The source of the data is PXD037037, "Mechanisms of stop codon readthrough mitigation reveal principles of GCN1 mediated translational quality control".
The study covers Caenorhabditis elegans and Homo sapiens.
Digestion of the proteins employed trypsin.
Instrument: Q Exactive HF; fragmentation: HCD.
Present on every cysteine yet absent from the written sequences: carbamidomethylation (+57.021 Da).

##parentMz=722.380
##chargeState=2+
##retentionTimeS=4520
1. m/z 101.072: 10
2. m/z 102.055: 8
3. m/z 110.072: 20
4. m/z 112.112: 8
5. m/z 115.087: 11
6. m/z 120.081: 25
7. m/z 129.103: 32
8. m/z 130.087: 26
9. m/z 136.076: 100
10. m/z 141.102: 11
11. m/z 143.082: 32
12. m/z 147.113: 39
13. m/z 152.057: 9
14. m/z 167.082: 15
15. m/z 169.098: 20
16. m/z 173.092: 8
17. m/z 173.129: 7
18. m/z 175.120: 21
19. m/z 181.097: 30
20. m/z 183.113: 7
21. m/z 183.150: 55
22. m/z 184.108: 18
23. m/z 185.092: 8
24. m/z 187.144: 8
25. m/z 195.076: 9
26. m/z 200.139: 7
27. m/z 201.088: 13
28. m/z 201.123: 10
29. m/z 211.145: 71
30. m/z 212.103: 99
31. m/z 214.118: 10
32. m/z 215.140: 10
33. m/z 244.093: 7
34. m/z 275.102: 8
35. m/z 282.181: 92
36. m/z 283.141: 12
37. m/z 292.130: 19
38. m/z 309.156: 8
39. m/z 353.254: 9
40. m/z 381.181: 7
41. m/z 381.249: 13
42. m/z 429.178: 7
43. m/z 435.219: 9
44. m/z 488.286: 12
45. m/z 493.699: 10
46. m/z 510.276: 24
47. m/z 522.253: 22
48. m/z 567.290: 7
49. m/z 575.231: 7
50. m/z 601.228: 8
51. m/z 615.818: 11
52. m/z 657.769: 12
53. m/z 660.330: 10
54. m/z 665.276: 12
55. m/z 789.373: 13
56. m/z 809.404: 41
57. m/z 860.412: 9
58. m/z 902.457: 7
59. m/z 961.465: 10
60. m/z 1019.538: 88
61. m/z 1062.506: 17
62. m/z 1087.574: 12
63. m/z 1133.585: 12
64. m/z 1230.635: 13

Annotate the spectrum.
115.087 a2
129.103 y1-H2O
130.087 y1-NH3
143.082 b2
147.113 y1
214.118 b3
283.141 APN internal
309.156 PNP internal
435.219 y4
510.276 y10^2
522.253 y5
567.290 y11^2
615.818 y12^2
1019.538 y10
1133.585 y11
1230.635 y12

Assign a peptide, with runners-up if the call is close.
AAAPNPISSISSNSK
ID confidence: very strong, 99%

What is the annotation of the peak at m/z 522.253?
The peak at m/z 522.253 comes from y5, that is, the last 5 residues (SSNSK), charge 1+.

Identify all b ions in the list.
b2 and b3.

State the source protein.
Lipoprotein (CELE_F36H12.5, O76715, Caenorhabditis elegans), residues 33 to 47.

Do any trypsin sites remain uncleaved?
Missed cleavages: none.